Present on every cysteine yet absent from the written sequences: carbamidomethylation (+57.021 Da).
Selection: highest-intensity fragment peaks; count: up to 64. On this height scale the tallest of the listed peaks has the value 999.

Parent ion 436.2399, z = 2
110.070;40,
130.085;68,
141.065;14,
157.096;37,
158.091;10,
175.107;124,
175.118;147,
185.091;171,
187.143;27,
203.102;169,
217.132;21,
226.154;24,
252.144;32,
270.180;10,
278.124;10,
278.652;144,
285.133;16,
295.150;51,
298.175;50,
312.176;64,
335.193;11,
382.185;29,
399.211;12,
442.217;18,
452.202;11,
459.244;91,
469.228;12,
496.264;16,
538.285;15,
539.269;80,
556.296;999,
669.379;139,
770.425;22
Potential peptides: {"TTIPFHR": "99%"}
Molecular formula: C40H62N12O10
Calculated monoisotopic mass: 870.4712 Da
Error: -6.8 ppm
Matched intensity: 89%
Bonds covered: 6 of 6
Protein: Biotin carboxylase (Fjoh_0644, A5FM87)
Location: 415-421
Order not fixed by the main ion series: none
Peak identities:
110.070;40 = immonium H,
130.085;68 = ?,
141.065;14 = ?,
157.096;37 = ?,
158.091;10 = y1-NH3,
175.107;124 = a2,
175.118;147 = y1,
185.091;171 = b2-H2O,
187.143;27 = ?,
203.102;169 = b2,
217.132;21 = ?,
226.154;24 = ?,
252.144;32 = ?,
270.180;10 = ?,
278.124;10 = ?,
278.652;144 = y4^2,
285.133;16 = FH internal,
295.150;51 = y2-NH3,
298.175;50 = b3-H2O,
312.176;64 = y2,
335.193;11 = y5^2,
382.185;29 = PFH internal,
399.211;12 = ?,
442.217;18 = y3-NH3,
452.202;11 = ?,
459.244;91 = y3,
469.228;12 = ?,
496.264;16 = ?,
538.285;15 = y4-H2O,
539.269;80 = y4-NH3,
556.296;999 = y4,
669.379;139 = y5,
770.425;22 = y6

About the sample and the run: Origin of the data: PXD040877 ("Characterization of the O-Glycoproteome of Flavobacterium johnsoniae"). This sample is of Flavobacterium johnsoniae UW101 origin. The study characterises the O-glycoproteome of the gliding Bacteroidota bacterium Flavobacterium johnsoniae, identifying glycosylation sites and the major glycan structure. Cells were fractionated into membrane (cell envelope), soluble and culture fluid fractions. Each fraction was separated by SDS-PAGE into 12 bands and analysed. Sample details: strain: UW101; material: soluble fraction; extract: SDS-PAGE gel bands, trypsin digest. The protease here was trypsin. MS/MS acquired on Orbitrap Fusion Lumos.